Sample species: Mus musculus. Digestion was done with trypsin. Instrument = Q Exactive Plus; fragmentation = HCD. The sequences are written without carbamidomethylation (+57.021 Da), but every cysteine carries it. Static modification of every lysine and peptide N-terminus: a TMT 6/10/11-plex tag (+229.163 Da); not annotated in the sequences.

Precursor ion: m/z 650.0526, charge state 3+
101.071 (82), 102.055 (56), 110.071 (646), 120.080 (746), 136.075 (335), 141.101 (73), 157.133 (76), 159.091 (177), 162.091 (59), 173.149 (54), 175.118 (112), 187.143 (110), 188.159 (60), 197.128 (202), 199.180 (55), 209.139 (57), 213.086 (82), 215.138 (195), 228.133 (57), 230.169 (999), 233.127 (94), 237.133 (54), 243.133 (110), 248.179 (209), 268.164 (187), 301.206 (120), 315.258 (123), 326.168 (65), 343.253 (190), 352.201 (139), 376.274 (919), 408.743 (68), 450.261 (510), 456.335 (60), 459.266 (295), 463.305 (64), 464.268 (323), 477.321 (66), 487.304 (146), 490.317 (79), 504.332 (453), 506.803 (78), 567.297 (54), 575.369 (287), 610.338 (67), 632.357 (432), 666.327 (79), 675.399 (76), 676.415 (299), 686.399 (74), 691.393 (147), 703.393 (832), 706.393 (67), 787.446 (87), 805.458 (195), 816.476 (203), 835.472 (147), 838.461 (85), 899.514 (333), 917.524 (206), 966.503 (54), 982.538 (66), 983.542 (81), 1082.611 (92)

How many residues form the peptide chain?
The peptide is 14 residues long.

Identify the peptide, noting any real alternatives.
1. AYPAAITILETAQK, firm, 99%

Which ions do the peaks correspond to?
immonium Q = 101.071; immonium E = 102.055; immonium Y = 136.075; int IT-CO = 187.143; int IT-H2O = 197.128; int IT = 215.138; intact tag = 230.169; int LE = 243.133; b1 = 301.206; y1 = 376.274; b2 = 464.268; y2-NH3 = 487.304; y2 = 504.332; y3 = 575.369; b4 = 632.357; a5 = 675.399; y4 = 676.415; b5 = 703.393; y5-H2O = 787.446; y5 = 805.458; b6 = 816.476; b7-H2O = 899.514; b7 = 917.524

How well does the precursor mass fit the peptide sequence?
Against the calculated m/z of 650.0555, the error is -4.5 ppm.

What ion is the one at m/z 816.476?
At m/z 816.476 the ion is b6, which denotes the first 6 residues (AYPAAI), charge 1+.

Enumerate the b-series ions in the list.
b1, b2, b4, b5, b6 and b7.

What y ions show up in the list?
y1, y2, y3, y4 and y5.